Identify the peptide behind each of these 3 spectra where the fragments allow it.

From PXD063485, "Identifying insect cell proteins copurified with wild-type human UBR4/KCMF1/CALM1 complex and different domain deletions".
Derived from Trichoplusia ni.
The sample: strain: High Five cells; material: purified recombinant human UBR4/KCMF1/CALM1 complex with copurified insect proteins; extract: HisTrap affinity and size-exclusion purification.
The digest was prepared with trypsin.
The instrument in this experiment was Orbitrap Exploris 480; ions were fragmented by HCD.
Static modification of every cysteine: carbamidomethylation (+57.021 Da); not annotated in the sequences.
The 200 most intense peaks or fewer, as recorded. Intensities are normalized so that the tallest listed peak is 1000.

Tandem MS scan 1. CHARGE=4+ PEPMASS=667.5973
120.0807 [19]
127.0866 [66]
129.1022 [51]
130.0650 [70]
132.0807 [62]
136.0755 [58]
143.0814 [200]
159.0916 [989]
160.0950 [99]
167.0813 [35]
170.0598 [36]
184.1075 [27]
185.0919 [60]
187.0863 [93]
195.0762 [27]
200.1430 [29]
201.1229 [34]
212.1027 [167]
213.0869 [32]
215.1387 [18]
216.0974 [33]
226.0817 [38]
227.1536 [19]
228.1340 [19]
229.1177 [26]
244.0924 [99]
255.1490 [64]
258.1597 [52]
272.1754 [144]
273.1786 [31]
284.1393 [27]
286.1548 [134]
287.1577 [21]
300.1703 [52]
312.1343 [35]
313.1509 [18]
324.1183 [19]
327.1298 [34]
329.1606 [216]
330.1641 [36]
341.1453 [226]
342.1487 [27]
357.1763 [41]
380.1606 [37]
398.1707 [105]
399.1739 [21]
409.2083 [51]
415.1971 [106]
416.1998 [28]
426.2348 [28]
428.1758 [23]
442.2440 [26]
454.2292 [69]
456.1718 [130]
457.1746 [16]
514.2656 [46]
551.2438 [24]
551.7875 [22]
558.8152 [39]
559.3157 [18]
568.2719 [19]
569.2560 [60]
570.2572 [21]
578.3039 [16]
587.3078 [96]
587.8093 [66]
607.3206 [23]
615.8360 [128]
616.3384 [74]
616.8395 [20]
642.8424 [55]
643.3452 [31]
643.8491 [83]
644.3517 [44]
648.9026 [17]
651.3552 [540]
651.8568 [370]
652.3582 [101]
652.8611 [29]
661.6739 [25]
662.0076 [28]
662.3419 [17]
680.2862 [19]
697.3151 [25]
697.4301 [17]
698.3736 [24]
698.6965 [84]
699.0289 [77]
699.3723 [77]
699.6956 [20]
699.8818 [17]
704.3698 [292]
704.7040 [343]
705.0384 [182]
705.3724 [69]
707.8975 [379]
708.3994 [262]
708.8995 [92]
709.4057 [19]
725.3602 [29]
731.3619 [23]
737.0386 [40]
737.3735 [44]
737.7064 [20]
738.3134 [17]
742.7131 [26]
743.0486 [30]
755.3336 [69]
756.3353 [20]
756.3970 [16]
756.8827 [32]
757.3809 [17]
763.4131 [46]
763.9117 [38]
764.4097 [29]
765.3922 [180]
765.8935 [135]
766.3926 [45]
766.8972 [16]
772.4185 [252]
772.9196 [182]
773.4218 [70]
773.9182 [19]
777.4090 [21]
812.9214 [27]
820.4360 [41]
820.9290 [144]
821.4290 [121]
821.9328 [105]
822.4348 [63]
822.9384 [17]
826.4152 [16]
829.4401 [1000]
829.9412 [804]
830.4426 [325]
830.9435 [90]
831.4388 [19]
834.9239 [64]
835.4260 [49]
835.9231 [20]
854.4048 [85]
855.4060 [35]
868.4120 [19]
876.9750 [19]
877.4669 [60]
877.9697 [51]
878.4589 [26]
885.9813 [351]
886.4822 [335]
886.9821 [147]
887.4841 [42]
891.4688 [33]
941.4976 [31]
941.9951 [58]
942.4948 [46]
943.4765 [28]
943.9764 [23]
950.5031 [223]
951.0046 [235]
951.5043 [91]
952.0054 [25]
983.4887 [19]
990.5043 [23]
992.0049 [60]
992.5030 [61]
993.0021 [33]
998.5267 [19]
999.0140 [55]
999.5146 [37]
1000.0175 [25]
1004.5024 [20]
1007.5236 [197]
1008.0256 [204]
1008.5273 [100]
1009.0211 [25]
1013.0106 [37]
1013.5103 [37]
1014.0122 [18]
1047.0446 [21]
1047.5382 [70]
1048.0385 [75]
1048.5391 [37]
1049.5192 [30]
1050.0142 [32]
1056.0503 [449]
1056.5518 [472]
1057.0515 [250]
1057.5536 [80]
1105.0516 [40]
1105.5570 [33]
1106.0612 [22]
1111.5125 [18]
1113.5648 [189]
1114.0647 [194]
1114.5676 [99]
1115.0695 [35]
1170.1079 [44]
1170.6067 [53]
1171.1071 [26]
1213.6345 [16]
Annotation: 558.8152 y9 2+ | 615.8360 y10 2+ +N | 651.3552 y11 2+ +A | 707.8975 y12 2+ +I | 772.4185 y13 2+ +E | 829.4401 y14 2+ +N | 885.9813 y15 2+ +I | 950.5031 y16 2+ +E | 1007.5236 y17 2+ +N | 1056.0503 y18 2+ +P | 704.3698 y18 3+ | 1113.5648 y19 2+ +D | 742.7131 y19 3+ | 1170.1079 y20 2+ +L | 143.0814 b1 +(carb)-V | 329.1606 b2 +W | 442.2440 b3 +L | 129.1022 y1-H2O | 1213.6345 y10-NH3 | 607.3206 y10-NH3 2+ | 642.8424 y11-NH3 2+ | 763.4131 y13-H2O 2+ | 820.4360 y14-H2O 2+ | 820.9290 y14-NH3 2+ | 876.9750 y15-H2O 2+ | 877.4669 y15-NH3 2+ | 941.4976 y16-H2O 2+ | 941.9951 y16-NH3 2+ | 998.5267 y17-H2O 2+ | 999.0140 y17-NH3 2+ | 1047.0446 y18-H2O 2+ | 1047.5382 y18-NH3 2+ | 1105.0516 y19-NH3 2+ | 184.1075 internal-PN-CO | 185.0919 internal-DP-CO | 201.1229 internal-LD-CO | 212.1027 internal-PN | 213.0869 internal-DP | 216.0974 internal-NT | 226.0817 internal-NE-H2O | 228.1340 internal-IN | 229.1177 internal-LD | 244.0924 internal-NE | 272.1754 internal-WL-CO | 300.1703 internal-WL | 327.1298 internal-DPN | 341.1453 internal-PNE | 357.1763 internal-NEI | 415.1971 internal-WLD | 454.2292 internal-PNEI | 456.1718 internal-DPNE | 568.2719 internal-PNEIN | 697.3151 internal-PNEINE | 159.0916 imm(W) | 160.0950 imm(W) isotope | 273.1786 internal-WL-CO isotope | 330.1641 b2 isotope | 342.1487 internal-PNE isotope | 416.1998 internal-WLD isotope | 457.1746 internal-DPNE isotope | 559.3157 y9 2+ isotope | 616.3384 y10 2+ isotope | 616.8395 y10 2+ 2nd isotope | 643.3452 y11-NH3 2+ isotope | 651.8568 y11 2+ isotope | 652.3582 y11 2+ 2nd isotope | 652.8611 y11 2+ 3rd isotope | 704.7040 y18 3+ isotope | 705.0384 y18 3+ 2nd isotope | 705.3724 y18 3+ 3rd isotope | 708.3994 y12 2+ isotope | 708.8995 y12 2+ 2nd isotope | 709.4057 y12 2+ 3rd isotope | 743.0486 y19 3+ isotope | 763.9117 y13-H2O 2+ isotope | 764.4097 y13-H2O 2+ 2nd isotope | 772.9196 y13 2+ isotope | 773.4218 y13 2+ 2nd isotope | 773.9182 y13 2+ 3rd isotope | 821.4290 y14-NH3 2+ isotope | 821.9328 y14-NH3 2+ 2nd isotope | 822.4348 y14-NH3 2+ 3rd isotope | 829.9412 y14 2+ isotope | 830.4426 y14 2+ 2nd isotope | 830.9435 y14 2+ 3rd isotope | 877.9697 y15-NH3 2+ isotope | 886.4822 y15 2+ isotope | 886.9821 y15 2+ 2nd isotope | 887.4841 y15 2+ 3rd isotope | 942.4948 y16-NH3 2+ isotope | 951.0046 y16 2+ isotope | 951.5043 y16 2+ 2nd isotope | 952.0054 y16 2+ 3rd isotope | 999.5146 y17-NH3 2+ isotope | 1000.0175 y17-NH3 2+ 2nd isotope | 1008.0256 y17 2+ isotope | 1008.5273 y17 2+ 2nd isotope | 1009.0211 y17 2+ 3rd isotope | 1048.0385 y18-NH3 2+ isotope | 1048.5391 y18-NH3 2+ 2nd isotope | 1056.5518 y18 2+ isotope | 1057.0515 y18 2+ 2nd isotope | 1057.5536 y18 2+ 3rd isotope | 1105.5570 y19-NH3 2+ isotope | 1106.0612 y19-NH3 2+ 2nd isotope | 1114.0647 y19 2+ isotope | 1114.5676 y19 2+ 2nd isotope | 1115.0695 y19 2+ 3rd isotope | 1170.6067 y20 2+ isotope | 1171.1071 y20 2+ 2nd isotope
Sequence: (carb)-VWLDPNEINEIANTNSRQNIRK
Match confidence: 70%
Not ruled out: something unlisted [30%]
Precursor neutral mass: 2666.360 Da

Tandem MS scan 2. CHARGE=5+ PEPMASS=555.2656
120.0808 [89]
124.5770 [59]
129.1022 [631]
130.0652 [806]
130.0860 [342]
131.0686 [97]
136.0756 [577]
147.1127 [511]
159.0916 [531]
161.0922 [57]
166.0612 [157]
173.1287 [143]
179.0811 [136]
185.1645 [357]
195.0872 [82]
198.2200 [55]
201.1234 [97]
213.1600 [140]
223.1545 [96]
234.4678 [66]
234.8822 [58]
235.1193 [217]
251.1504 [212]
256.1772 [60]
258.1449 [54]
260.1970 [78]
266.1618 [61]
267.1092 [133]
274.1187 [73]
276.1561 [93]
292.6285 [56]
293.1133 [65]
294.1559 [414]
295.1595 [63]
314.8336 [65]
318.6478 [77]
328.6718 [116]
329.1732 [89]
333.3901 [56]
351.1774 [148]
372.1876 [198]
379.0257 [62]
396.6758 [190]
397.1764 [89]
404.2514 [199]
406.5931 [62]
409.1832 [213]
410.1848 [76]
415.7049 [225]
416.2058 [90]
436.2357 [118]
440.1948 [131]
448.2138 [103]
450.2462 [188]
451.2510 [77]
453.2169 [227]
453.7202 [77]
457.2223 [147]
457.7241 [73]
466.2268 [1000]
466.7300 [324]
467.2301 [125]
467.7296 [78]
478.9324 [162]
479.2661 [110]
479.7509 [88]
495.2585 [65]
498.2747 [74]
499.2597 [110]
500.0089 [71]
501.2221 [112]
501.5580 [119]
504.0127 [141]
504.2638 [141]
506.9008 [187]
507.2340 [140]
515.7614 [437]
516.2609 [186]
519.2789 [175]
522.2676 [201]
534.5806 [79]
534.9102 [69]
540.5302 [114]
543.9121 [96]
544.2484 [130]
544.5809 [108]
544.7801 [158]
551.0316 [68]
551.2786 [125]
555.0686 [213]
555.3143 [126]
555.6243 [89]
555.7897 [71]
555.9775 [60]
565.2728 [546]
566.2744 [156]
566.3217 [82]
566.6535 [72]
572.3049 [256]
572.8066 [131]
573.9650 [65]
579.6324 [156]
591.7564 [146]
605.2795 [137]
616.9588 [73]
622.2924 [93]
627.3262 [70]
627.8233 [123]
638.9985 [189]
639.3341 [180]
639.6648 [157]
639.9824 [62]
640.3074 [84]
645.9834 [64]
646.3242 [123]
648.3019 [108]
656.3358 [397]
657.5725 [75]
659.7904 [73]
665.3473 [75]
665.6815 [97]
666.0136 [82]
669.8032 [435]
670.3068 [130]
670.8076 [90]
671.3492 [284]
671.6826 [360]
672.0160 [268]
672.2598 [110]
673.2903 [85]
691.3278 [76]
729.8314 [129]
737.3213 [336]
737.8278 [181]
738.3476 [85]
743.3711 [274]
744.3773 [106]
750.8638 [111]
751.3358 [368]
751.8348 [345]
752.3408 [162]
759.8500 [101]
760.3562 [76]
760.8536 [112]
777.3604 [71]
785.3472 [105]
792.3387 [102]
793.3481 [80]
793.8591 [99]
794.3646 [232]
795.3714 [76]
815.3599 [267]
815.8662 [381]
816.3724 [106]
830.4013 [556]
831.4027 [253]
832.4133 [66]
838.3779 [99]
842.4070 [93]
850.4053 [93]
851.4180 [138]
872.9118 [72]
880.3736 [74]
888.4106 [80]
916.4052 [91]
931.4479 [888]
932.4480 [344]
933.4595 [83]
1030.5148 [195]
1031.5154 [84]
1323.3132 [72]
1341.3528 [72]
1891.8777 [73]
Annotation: 147.1127 y1 +K | 260.1970 y2 +I | 404.2514 y4 +GS | 519.2789 y5 +D | 656.3358 y6 +H | 328.6718 y6 2+ | 743.3711 y7 +S | 372.1876 y7 2+ | 830.4013 y8 +S | 415.7049 y8 2+ | 931.4479 y9 +T | 466.2268 y9 2+ | 1030.5148 y10 +V | 515.7614 y10 2+ | 572.3049 y11 2+ +L | 294.1559 b2 +(carb)-IH | 351.1774 b3 +G | 450.2462 b4 +V | 565.2728 b5 +D | 838.3779 b7 +WS | 605.2795 b10 2+ +PHH | 669.8032 b11 2+ +E | 751.3358 b12 2+ +Y | 501.2221 b12 3+ | 815.3599 b13 2+ +Q | 543.9121 b13 3+ | 130.0860 y1-NH3 | 457.2223 y9-H2O 2+ | 627.3262 y12-H2O 2+ | 627.8233 y12-NH3 2+ | 842.4070 y15-NH3 2+ | 129.1022 a1 | 266.1618 a2 | 173.1287 internal-VT-CO | 185.1645 internal-LV-CO | 195.0872 internal-HG | 201.1234 internal-VT | 213.1600 internal-LV | 235.1193 internal-PH | 258.1449 internal-GSI | 267.1092 internal-HE | 274.1187 internal-WS | 293.1133 internal-EY | 409.1832 internal-HGVD | 792.3387 internal-PHHEYQ | 136.0756 imm(Y) | 159.0916 imm(W) | 295.1595 b2 isotope | 329.1732 y6 2+ isotope | 410.1848 internal-HGVD isotope | 416.2058 y8 2+ isotope | 451.2510 b4 isotope | 457.7241 y9-H2O 2+ isotope | 466.7300 y9 2+ isotope | 467.2301 y9 2+ 2nd isotope | 467.7296 y9 2+ 3rd isotope | 501.5580 b12 3+ isotope | 516.2609 y10 2+ isotope | 544.2484 b13 3+ isotope | 544.5809 b13 3+ 2nd isotope | 566.2744 b5 isotope | 572.8066 y11 2+ isotope | 670.3068 b11 2+ isotope | 670.8076 b11 2+ 2nd isotope | 744.3773 y7 isotope | 751.8348 b12 2+ isotope | 752.3408 b12 2+ 2nd isotope | 793.3481 internal-PHHEYQ isotope | 815.8662 b13 2+ isotope | 816.3724 b13 2+ 2nd isotope | 831.4027 y8 isotope | 832.4133 y8 2nd isotope | 932.4480 y9 isotope | 933.4595 y9 2nd isotope | 1031.5154 y10 isotope
Sequence: (carb)-IHGVDWSPHHEYQLVTSSHDGSIK
Match confidence: 90%
Not ruled out: -
Error: -4.9 ppm; Explained intensity: 59%; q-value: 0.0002; Protein's organism: Trichoplusia ni; Precursor neutral mass: 2771.292 Da

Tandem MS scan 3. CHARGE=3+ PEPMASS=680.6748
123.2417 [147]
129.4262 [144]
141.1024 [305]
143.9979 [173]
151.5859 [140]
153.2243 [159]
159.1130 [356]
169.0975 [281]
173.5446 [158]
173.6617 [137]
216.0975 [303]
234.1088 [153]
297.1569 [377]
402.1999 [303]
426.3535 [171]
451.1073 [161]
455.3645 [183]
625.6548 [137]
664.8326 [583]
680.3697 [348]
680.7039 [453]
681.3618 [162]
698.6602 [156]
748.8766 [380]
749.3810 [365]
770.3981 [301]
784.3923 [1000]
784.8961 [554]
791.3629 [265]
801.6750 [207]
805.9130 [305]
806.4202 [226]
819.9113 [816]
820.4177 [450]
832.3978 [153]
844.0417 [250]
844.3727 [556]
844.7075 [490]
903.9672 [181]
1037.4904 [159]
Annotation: -
Sequence: none found
Precursor neutral mass: 2039.003 Da